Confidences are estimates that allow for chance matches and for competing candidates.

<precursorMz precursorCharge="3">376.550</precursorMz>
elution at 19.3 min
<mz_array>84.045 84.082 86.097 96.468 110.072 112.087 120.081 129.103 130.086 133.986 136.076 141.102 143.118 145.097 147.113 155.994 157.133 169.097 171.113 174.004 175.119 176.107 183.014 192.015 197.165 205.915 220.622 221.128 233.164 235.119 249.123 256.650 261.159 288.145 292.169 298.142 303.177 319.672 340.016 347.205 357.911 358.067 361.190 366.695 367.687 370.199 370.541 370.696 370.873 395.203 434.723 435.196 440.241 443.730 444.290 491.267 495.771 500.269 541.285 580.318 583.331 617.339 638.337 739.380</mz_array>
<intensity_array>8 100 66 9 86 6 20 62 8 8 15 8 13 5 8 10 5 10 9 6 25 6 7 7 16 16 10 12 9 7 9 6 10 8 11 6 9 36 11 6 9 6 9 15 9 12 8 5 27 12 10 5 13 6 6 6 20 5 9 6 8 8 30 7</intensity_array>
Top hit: KIFTPTHQR
Confidence in the match: confident, 99%
Mods: none | Formula: C51H82N16O13 | Cleavages seen: 8 of 8 | Protein match: Mrpl-15 (WBGene00100979, A0A2A6BUL4) | Species: Pristionchus pacificus | Order taken from the database: none
Matched peaks: 84.05 -> imm Q-NH3 | 84.08 -> imm K-NH3 | 86.10 -> imm L/I | 110.07 -> imm H | 112.09 -> imm R-NH3 | 120.08 -> imm F | 175.12 -> y1 | 220.62 -> y3²⁺ | 221.13 -> int(FT-CO) | 233.16 -> int(IF-CO) | 249.12 -> int(FT) | 261.16 -> int(IF) | 303.18 -> y2 | 319.67 -> y5²⁺ | 361.19 -> y6-H2O²⁺ | 370.20 -> y6²⁺ | 370.54 -> parent-H2O³⁺ | 370.87 -> parent-NH3³⁺ | 434.72 -> y7-H2O²⁺ | 440.24 -> y3 | 443.73 -> y7²⁺ | 491.27 -> y8-H2O²⁺ | 500.27 -> y8²⁺ | 541.29 -> y4 | 638.34 -> y5 | 739.38 -> y6

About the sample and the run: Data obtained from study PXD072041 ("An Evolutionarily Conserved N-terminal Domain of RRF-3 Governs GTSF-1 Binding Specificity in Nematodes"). Organisms in this study: Caenorhabditis briggsae and Pristionchus pacificus. Conditions of this sample: material: whole animals (gravid adults); genotype: wild type; treatment: IgG control (rabbit IgG); time: adult; extract: immunoprecipitation. The enzyme used for digestion was trypsin. Spectra were recorded on Q Exactive Plus using HCD fragmentation.